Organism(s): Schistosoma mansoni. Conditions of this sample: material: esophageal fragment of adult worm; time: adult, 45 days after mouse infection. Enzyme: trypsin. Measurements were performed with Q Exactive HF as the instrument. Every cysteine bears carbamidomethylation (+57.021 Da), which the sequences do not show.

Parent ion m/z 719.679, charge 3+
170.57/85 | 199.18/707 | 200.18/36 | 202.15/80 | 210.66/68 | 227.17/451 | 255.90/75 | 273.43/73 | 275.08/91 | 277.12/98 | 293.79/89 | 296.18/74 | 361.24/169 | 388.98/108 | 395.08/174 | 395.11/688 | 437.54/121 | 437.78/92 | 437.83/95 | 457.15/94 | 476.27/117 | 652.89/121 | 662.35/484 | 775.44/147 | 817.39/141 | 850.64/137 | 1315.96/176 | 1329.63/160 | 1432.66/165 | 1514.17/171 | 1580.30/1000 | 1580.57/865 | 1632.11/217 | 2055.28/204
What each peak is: a2 = 199.18 | a2 iso1 = 200.18 | b2 = 227.17 | y3 = 361.24 | y4 = 476.27 | y5 = 662.35 | y6 = 775.44
Rank 1: LLLGGYDDFNCNIWDTLK
Posterior probability: 0.90
Lower-ranked matches: none
Mods: only the fixed ones
Formula: C98H145N23O30S
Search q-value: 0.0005